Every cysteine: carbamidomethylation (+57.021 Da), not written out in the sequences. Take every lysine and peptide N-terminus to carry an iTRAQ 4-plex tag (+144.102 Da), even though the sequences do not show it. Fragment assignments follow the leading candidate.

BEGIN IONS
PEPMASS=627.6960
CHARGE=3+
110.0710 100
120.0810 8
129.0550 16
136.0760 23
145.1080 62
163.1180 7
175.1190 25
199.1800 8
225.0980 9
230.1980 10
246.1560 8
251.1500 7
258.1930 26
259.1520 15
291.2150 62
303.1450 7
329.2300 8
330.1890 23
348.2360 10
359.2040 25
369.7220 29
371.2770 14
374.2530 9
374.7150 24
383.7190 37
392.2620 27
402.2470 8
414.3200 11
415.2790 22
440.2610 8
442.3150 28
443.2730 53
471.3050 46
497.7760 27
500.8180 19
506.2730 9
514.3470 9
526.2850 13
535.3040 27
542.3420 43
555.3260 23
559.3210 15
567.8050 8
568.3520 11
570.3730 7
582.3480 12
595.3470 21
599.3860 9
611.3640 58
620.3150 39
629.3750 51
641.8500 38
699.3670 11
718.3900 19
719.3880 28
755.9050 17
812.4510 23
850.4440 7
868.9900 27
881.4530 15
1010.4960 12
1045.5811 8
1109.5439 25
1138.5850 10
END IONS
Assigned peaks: 136.0760 [imm Y], 145.1080 [cleaved tag], 230.1980 [a1], 258.1930 [b1], 291.2150 [y1], 371.2770 [b2], 374.2530 [y2-H2O], 392.2620 [y2], 500.8180 [b6++], 555.3260 [y3], 582.3480 [b7++], 599.3860 [b4], 641.8500 [y7++], 699.3670 [y8++], 718.3900 [y4], 755.9050 [y9++], 812.4510 [y10++], 881.4530 [y5], 1010.4960 [y6]
Top candidate: IIIDKEYYYTK
Posterior probability: 99%
Modified residues: only the fixed ones
Theoretical neutral mass: 1880.0661 Da
Share of listed intensity explained: 30%
Protein match: COP9 signalosome complex subunit 6 (Cops6, O88545)
Position in protein: 95-105
Observed mass: 1880.066 Da
Stretches of unproven order: none

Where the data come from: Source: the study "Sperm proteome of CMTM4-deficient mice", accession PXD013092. The material is from Mus musculus. Recorded for this sample: material: sperm; itraq mix: Cmtm4 knockout and wild type. Protease used: trypsin. What were the spectra measured on? Q Exactive.